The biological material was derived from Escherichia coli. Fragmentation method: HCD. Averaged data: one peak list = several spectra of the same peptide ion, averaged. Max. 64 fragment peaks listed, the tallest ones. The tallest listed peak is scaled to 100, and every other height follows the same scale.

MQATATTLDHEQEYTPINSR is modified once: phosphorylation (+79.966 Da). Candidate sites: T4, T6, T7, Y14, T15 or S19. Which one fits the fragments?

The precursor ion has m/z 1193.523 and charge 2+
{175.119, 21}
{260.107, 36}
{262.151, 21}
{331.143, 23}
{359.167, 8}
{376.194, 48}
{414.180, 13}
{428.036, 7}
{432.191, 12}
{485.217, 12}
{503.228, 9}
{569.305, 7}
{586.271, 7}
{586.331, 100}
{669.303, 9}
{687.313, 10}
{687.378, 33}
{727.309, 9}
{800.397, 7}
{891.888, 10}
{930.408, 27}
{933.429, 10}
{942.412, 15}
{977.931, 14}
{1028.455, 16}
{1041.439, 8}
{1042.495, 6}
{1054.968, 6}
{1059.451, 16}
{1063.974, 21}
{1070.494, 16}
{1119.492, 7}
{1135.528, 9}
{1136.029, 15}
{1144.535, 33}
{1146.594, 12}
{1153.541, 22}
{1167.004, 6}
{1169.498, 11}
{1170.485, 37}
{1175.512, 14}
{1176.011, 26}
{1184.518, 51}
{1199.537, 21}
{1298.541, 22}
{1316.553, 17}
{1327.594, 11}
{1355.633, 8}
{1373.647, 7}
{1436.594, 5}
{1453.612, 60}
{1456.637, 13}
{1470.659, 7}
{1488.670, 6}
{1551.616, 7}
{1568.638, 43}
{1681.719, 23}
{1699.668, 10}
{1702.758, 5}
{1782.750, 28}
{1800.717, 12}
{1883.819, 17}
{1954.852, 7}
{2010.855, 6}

The modification is on Y14: MQATATTLDHEQEY(+79.97)TPINSR. The modification must be on Y14, not on T15, to fit y(6) at 687.378 and b(14) at 1699.668. The fragment evidence, y(3) at 376.194, y(5) at 586.331 and y(6) at 687.378, agrees with Y14 but not with S19. It is Y14, and not T7, that fits y(7) at 930.408, y(11) at 1453.612 and y(12) at 1568.638.

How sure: 0.99
Peaks accounted for: 175.119 y(1); 262.151 y(2); 376.194 y(3); 586.331 y(5); 687.378 y(6); 930.408 y(7); 1059.451 y(8); 1316.553 y(10); 1453.612 y(11); 727.309 y(11)++; 1568.638 y(12); 1681.719 y(13); 891.888 y(14)++; 1883.819 y(15); 942.412 y(15)++; 1954.852 y(16); 977.931 y(16)++; 1028.455 y(17)++; 1063.974 y(18)++; 260.107 b(2); 331.143 b(3); 432.191 b(4); 503.228 b(5); 933.429 b(9); 1070.494 b(10); 1199.537 b(11); 1327.594 b(12); 1456.637 b(13); 1699.668 b(14); 1800.717 b(15); 2010.855 b(17); 359.167 y(3)-NH3; 569.305 y(5)-NH3; 1041.439 y(8)-H2O; 1169.498 y(9)-H2O; 1170.485 y(9)-NH3; 1298.541 y(10)-H2O; 1436.594 y(11)-NH3; 1551.616 y(12)-NH3; 1054.968 y(18)-H2O++; 1119.492 y(19)-NH3++; 414.180 b(4)-H2O; 485.217 b(5)-H2O; 586.271 b(6)-H2O; 687.313 b(7)-H2O; 800.397 b(8)-H2O; 1042.495 a(10); 1144.535 prec-H3PO4++; 1184.518 prec-H2O++